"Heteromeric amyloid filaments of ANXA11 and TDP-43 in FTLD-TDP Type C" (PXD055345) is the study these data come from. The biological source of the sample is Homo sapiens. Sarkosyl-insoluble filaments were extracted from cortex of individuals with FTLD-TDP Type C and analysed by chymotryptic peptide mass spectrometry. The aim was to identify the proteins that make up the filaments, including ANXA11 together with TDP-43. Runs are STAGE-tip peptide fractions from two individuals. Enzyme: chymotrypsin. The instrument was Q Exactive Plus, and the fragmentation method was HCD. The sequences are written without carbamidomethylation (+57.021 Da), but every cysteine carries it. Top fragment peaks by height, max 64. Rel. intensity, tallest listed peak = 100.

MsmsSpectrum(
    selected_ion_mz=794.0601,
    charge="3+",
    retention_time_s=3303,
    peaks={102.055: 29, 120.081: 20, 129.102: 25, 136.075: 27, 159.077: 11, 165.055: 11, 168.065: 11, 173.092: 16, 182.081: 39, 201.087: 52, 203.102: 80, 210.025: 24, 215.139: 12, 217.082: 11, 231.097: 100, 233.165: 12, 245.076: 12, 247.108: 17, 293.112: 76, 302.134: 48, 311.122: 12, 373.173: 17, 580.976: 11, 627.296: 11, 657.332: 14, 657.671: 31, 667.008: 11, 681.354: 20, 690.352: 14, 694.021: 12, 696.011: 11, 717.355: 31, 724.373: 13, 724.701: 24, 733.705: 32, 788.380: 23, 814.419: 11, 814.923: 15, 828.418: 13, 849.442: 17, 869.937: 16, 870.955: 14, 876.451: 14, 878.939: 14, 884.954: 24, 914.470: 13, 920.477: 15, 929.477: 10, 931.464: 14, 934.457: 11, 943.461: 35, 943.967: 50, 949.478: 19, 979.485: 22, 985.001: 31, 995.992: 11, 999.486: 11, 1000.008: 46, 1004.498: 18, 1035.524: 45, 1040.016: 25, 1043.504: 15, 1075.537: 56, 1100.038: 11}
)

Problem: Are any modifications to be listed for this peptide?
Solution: No modifications to list.

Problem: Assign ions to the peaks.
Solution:
182.081  y1
311.122  y2
690.352  y12²⁺
1004.498  y17²⁺
1040.016  y18²⁺
1075.537  y19²⁺
717.355  y19³⁺
231.097  b2
302.134  b3
373.173  b4
814.419  b15²⁺
878.939  b16²⁺
943.461  b17²⁺
1000.008  b18²⁺
1035.524  b19²⁺
1100.038  b20²⁺
293.112  y2-H2O
934.457  y8-H2O
681.354  y12-H2O²⁺
931.464  y16-NH3²⁺
995.992  y17-NH3²⁺
869.937  b16-H2O²⁺
203.102  a2
788.380  p-NH3³⁺
159.077  int SA
173.092  int EA-CO
201.087  int EA
102.055  immonium E
136.075  immonium Y
814.923  b15²⁺ isotope
943.967  b17²⁺ isotope

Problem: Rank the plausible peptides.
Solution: TEAAEQNKEAIRSAKEEIAEY
Est. probability: 99%